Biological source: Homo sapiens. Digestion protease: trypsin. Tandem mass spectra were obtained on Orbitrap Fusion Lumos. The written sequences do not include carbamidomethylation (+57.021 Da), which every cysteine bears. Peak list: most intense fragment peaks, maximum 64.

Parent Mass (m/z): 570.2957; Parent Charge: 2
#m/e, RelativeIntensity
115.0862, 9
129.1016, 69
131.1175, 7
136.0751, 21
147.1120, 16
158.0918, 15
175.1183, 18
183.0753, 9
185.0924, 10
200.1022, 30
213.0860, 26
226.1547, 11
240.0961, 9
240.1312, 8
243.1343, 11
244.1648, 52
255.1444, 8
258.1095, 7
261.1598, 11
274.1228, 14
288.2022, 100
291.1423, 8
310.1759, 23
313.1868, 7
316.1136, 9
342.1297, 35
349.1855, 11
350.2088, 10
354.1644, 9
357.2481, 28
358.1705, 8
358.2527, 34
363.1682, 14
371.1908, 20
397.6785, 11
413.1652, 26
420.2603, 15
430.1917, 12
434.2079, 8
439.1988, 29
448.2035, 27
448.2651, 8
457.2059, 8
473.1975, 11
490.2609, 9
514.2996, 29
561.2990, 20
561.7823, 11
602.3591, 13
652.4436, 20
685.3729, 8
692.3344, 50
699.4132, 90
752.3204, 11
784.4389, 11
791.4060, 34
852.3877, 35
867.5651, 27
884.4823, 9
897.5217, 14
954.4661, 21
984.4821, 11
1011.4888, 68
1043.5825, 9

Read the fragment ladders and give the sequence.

The precursor ion (m/z 570.2957, charge 2+) has a neutral mass of 1138.577 Da.

y ladder from the C-terminus, baseline water + proton = 19.018:
y1 175.1183: +156.1005 = R
y2 288.2022: +113.0839 = L/I
y4 490.2609: +202.0587 = a gap (could be A + M, or D + S, in either order)
y5 561.2990: +71.0381 = A
y6 692.3344: +131.0354 = M
y7 791.4060: +99.0716 = V
y8 954.4661: +163.0601 = Y
y9 1011.4888: +57.0227 = G
Final y -> MH+: 128.10 = K

b-ion series, N-terminus onward, starting at 1.007 (a proton):
b? 349.1855: +348.1782 = a gap that this step does not resolve
b? 852.3877: +503.2022 = a gap that this step does not resolve
Mass difference, last b ion to MH+ minus H2O: 269.19 = a gap (could be L/I + R, in either order)

From these steps alone: KGYVMA{202.0587}LR. L is written for L/I.

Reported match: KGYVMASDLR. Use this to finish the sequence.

202.0587: SD, 202.059 by calculation
Calculated mass 1138.580 Da; observed 1138.577 Da.

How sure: 99%
Annotated peaks: 288.2022: y2, 1011.4888: y9, 692.3344: y6, 852.3877: b8, 791.4060: y7, 954.4661: y8, 136.0751: Imm-Y, 561.2990: y5, 175.1183: y1, 158.0918: y1-NH3, 349.1855: b3, 561.7823: precursor-NH3^2, 490.2609: y4